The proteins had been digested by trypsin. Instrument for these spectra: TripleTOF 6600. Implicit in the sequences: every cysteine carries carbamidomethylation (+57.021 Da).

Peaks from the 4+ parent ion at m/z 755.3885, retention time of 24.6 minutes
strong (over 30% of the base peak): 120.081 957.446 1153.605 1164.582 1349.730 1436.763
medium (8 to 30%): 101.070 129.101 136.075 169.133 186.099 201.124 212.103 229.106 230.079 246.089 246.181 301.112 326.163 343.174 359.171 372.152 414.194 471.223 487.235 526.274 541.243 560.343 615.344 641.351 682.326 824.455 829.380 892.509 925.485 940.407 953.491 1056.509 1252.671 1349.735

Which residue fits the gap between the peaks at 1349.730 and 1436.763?
The difference is 87.033, which corresponds to serine (S), residue mass 87.032.

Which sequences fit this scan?
VGDQAPNFQVLANDLSPVSLETYKGEVK
Conf.: 0.99

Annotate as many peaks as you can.
246.181 y2 +VK
560.343 y5 +KGE
824.455 y7 +TY
953.491 y8 +E
1153.605 y10 +SL
1252.671 y11 +V
1349.730 y12 +P
1436.763 y13 +S
925.485 y17^2+
471.223 b5
682.326 b7 +PN
829.380 b8 +F
957.446 b9 +Q
1056.509 b10 +V
940.407 b9-17
129.101 a2
201.124 internal-LS
212.103 internal-PN
230.079 internal-ND
301.112 internal-GDQ
359.171 internal-PNF
372.152 internal-GDQA
101.070 imm Q
120.081 imm F
136.075 imm Y

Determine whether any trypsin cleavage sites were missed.
Missed cleavage count: 1; located after K24.

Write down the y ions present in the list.
y2, y5, y7, y8, y10, y11, y12, y13 and y17.

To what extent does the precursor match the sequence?
Theory gives m/z 755.3909; the error is then -3.2 ppm.